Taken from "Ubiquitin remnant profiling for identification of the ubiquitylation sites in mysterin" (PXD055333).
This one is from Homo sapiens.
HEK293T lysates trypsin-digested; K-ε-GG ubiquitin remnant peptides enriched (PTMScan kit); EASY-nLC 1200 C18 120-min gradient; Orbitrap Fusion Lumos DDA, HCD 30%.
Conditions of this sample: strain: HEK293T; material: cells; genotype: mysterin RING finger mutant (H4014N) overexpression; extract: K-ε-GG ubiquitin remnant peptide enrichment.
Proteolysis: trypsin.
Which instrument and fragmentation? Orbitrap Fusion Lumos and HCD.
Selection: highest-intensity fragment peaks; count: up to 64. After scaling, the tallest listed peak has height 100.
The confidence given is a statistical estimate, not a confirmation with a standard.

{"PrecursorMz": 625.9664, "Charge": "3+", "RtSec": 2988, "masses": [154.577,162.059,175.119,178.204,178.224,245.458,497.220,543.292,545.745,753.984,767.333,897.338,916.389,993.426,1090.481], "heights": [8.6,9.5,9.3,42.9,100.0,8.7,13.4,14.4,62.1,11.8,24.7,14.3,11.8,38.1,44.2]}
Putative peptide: QGSLSAK[+114.0429]PPESEGFGDR, very likely, 90%
Modifications: a diglycine remnant of ubiquitin on K7; Theoretical neutral mass: 1874.8759 Da; Intensity explained: 46%; Taxon: Homo sapiens; Precursor neutral mass: 1874.877 Da
Peaks accounted for:
m/z 175.12: y1
m/z 767.33: y7
m/z 993.43: y9
m/z 497.22: y9++
m/z 1090.48: y10
m/z 545.75: y10++